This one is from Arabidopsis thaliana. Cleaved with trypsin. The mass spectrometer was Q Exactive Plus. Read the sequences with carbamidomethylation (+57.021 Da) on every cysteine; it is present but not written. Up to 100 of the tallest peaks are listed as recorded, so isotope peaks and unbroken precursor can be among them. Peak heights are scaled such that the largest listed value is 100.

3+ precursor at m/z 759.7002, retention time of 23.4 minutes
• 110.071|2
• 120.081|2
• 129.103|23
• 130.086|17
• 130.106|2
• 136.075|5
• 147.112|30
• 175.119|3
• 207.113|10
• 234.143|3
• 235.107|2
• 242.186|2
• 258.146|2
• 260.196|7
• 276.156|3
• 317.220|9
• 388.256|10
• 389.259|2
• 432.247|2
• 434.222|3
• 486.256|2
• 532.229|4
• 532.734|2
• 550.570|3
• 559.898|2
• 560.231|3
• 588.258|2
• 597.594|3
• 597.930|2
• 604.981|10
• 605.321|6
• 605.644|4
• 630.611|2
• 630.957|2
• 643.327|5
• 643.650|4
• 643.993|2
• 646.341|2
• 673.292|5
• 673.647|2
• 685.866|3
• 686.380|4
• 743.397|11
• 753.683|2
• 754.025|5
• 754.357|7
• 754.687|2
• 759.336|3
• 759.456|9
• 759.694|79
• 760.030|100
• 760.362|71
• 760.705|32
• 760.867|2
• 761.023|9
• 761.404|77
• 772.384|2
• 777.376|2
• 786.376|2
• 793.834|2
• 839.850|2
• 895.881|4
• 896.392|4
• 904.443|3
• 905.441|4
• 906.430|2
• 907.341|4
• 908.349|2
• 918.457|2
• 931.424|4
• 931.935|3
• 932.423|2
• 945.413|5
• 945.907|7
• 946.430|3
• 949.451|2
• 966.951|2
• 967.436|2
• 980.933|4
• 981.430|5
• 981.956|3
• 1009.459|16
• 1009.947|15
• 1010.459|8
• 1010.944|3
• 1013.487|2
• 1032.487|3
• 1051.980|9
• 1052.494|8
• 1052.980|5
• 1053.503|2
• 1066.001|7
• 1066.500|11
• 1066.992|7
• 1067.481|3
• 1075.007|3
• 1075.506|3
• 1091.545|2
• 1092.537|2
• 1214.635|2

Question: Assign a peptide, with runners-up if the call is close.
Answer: SFDDGNRDRPYGHCLVAGLK [99%]

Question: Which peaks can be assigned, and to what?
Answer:
  110.071 H immonium
  120.081 F immonium
  129.103 y1-H2O
  130.086 y1-NH3
  130.106 y1-H2O isotope
  136.075 Y immonium
  147.112 y1
  207.113 a2
  235.107 b2
  242.186 y2-H2O
  260.196 y2
  317.220 y3
  388.256 y4
  389.259 y4 isotope
  532.229 b9²⁺
  532.734 b9²⁺ isotope
  685.866 y12²⁺
  743.397 y13²⁺
  753.683 p-H2O³⁺
  754.025 p-NH3³⁺
  754.357 p-NH3³⁺ isotope
  754.687 p-NH3³⁺ 2nd isotope
  759.694 p³⁺
  760.030 p³⁺ isotope
  760.362 p³⁺ 2nd isotope
  895.881 b15²⁺
  907.341 b8
  908.349 b8 isotope
  945.413 b16²⁺
  945.907 b16²⁺ isotope
  980.933 b17²⁺
  981.430 b17²⁺ isotope
  1009.459 b18²⁺
  1013.487 y18-NH3²⁺
  1066.001 b19²⁺
  1066.500 b19²⁺ isotope
  1214.635 y11

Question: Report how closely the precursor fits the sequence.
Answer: The computed m/z is 759.6992; the error is therefore +1.4 ppm.